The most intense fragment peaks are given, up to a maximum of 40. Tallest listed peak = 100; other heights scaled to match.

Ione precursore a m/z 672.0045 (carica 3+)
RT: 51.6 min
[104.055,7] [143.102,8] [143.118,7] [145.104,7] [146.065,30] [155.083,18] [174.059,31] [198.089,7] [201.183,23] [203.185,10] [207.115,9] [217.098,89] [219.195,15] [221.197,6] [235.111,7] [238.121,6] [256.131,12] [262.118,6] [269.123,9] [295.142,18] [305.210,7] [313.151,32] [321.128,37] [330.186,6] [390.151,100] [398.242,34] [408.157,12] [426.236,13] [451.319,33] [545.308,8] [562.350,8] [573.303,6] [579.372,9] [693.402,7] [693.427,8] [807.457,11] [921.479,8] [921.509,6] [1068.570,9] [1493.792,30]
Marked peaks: y(1) = 451.319 | y(2) = 579.372 | y(3) = 693.427 | y(4) = 807.457 | y(5) = 921.509 | y(6) = 1068.570 | y(11) = 1493.792 | b(1) = 174.059 | b(2) = 321.128 | b(3) = 408.157 | y(2)-NH3 = 562.350 | b(3)-H2O = 390.151 | a(1) = 146.065 | internal PGT = 256.131 | internal FN = 262.118 | internal PGTG = 313.151 | internal PGTGI = 426.236 | internal PGTGIF = 573.303 | imm. M = 104.055 | cleaved tag = 305.210
Peptide: [+42.0106]-MFSIPGTGIFNNNQK[+304.2054] - firm
Calculated monoisotopic mass: 2013.0297 Da | Bond coverage: 10 of 14 | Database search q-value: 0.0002 | From protein: Lipoxygenase (Ahy_A09g045487, A0A445BMH5) | Residues: 1-15 | Protein's organism: Arachis hypogaea

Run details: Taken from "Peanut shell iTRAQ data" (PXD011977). Material from Arachis hypogaea was analysed. Sample details: run type: fraction series; material: shell; extract: high-pH reversed-phase peptide fraction; itraq channels: mixed treatment conditions. The protein sample was treated with trypsin for digestion. The mass spectrometer was TripleTOF 5600.